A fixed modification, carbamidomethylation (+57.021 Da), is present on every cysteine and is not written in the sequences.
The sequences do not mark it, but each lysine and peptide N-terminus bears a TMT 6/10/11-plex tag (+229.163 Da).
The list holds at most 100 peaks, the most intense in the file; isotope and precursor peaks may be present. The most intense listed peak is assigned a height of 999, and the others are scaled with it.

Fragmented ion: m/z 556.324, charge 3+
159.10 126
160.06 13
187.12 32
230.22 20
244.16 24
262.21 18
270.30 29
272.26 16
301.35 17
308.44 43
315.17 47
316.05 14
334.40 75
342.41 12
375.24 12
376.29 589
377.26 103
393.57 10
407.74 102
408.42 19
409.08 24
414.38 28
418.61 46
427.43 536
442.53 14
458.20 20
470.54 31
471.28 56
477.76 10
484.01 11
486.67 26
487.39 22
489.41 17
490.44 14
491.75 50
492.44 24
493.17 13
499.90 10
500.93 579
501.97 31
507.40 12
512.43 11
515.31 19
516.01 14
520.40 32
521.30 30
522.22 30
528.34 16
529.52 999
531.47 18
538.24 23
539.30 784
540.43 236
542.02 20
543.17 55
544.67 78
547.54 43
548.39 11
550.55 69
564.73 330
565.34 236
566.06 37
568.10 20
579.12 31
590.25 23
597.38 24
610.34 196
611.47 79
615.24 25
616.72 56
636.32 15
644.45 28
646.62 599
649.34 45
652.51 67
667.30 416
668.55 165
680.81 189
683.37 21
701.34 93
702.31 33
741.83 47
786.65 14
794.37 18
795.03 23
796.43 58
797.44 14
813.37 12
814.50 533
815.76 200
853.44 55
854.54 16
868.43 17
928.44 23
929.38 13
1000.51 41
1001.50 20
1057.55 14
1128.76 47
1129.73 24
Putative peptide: ALETGIWGAYK (prob. 99%)
Modified residues: only the fixed ones
Chemical formula: C73[13C]8H125N15[15N]2O20
Theoretical neutral mass: 1665.9496 Da
Share of listed intensity explained: 72%
Bond coverage: 8 of 10
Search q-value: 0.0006
Source protein: Formimidoyltransferase-cyclodeaminase (PAPYR_10839, A0ABQ8U6W1)
Location: 478-488
Species: Paratrimastix pyriformis
Residues whose order the peaks leave open: A1-L2, E3-T4
Assigned peaks:
m/z 376.29: y1
m/z 539.30: y2
m/z 610.34: y3
m/z 667.30: y4
m/z 853.44: y5
m/z 427.43: y5²⁺
m/z 414.38: b2
m/z 644.45: b4
m/z 701.34: b5
m/z 814.50: b6
m/z 407.74: b6²⁺
m/z 1000.51: b7
m/z 500.93: b7²⁺
m/z 1057.55: b8
m/z 529.52: b8²⁺
m/z 564.73: b9²⁺
m/z 646.62: b10²⁺
m/z 649.34: y4-H2O
m/z 683.37: b5-H2O
m/z 796.43: b6-H2O
m/z 491.75: b7-H2O²⁺
m/z 159.10: immonium W
m/z 377.26: y1 M+1
m/z 540.43: y2 M+1
m/z 611.47: y3 M+1
m/z 702.31: b5 M+1
m/z 797.44: b6-H2O M+1
m/z 854.54: y5 M+1
m/z 1001.50: b7 M+1

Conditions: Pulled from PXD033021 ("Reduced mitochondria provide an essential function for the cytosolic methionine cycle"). Organism: Paratrimastix pyriformis. Sample conditions: material: cells; tmt channels: differential centrifugation subcellular fractions (LOPIT). Digestion protease: trypsin. These are CID spectra acquired on Orbitrap Fusion. Fragment m/z values are accurate only to about 0.5.